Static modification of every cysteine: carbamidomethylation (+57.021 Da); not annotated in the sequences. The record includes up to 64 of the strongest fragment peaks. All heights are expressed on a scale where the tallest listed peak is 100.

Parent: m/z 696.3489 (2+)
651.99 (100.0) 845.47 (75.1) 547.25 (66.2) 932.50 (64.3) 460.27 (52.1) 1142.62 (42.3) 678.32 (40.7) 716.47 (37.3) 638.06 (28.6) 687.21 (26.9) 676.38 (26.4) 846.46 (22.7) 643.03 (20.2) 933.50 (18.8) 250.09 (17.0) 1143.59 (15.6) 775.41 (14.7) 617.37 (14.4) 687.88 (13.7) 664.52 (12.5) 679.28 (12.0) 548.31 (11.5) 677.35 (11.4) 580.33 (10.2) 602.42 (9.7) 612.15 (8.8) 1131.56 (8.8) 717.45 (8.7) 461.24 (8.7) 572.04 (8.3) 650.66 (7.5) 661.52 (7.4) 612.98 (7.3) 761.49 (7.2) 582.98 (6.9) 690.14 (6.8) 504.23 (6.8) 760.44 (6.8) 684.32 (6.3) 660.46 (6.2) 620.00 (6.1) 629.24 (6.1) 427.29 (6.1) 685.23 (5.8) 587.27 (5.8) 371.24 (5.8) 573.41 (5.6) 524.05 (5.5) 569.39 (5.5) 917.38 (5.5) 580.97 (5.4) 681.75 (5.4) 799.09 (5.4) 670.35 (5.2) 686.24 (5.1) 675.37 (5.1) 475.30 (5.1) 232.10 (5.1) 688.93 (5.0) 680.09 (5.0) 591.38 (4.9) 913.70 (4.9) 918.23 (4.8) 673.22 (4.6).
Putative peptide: LM(ox)DKIVESPLCA
Confidence: 99%
Theoretical neutral mass: 1390.6836 Da; Precursor error: -0.3 ppm; Intensity explained: 66%; Backbone bonds with an ion: 8 of 11; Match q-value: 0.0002; Precursor neutral mass: 1390.683 Da
Annotated peaks:
651.99 (100.0)(b11^2) 845.47 (75.1)(b7) 547.25 (66.2)(y5) 932.50 (64.3)(b8) 460.27 (52.1)(y4) 1142.62 (42.3)(b10) 678.32 (40.7)(unassigned) 716.47 (37.3)(b6) 638.06 (28.6)(unassigned) 687.21 (26.9)(parent-H2O^2) 676.38 (26.4)(y6) 846.46 (22.7)(b7 M+1) 643.03 (20.2)(unassigned) 933.50 (18.8)(b8 M+1) 250.09 (17.0)(y2) 1143.59 (15.6)(b10 M+1) 775.41 (14.7)(y7) 617.37 (14.4)(b5) 687.88 (13.7)(unassigned) 664.52 (12.5)(unassigned) 679.28 (12.0)(unassigned) 548.31 (11.5)(y5 M+1) 677.35 (11.4)(y6 M+1) 580.33 (10.2)(unassigned) 602.42 (9.7)(unassigned) 612.15 (8.8)(unassigned) 1131.56 (8.8)(y10) 717.45 (8.7)(b6 M+1) 461.24 (8.7)(y4 M+1) 572.04 (8.3)(b10^2) 650.66 (7.5)(unassigned) 661.52 (7.4)(unassigned) 612.98 (7.3)(unassigned) 761.49 (7.2)(unassigned) 582.98 (6.9)(unassigned) 690.14 (6.8)(unassigned) 504.23 (6.8)(b4) 760.44 (6.8)(unassigned) 684.32 (6.3)(unassigned) 660.46 (6.2)(unassigned) 620.00 (6.1)(unassigned) 629.24 (6.1)(unassigned) 427.29 (6.1)(unassigned) 685.23 (5.8)(unassigned) 587.27 (5.8)(unassigned) 371.24 (5.8)(unassigned) 573.41 (5.6)(unassigned) 524.05 (5.5)(unassigned) 569.39 (5.5)(unassigned) 917.38 (5.5)(unassigned) 580.97 (5.4)(unassigned) 681.75 (5.4)(unassigned) 799.09 (5.4)(unassigned) 670.35 (5.2)(unassigned) 686.24 (5.1)(unassigned) 675.37 (5.1)(unassigned) 475.30 (5.1)(unassigned) 232.10 (5.1)(y2-H2O) 688.93 (5.0)(unassigned) 680.09 (5.0)(unassigned) 591.38 (4.9)(unassigned) 913.70 (4.9)(unassigned) 918.23 (4.8)(unassigned) 673.22 (4.6)(unassigned).

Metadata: The sample material stems from Equus caballus. The protease here was trypsin. The instrument was Orbitrap Fusion. Expect fragment mass errors of up to 0.5 m/z.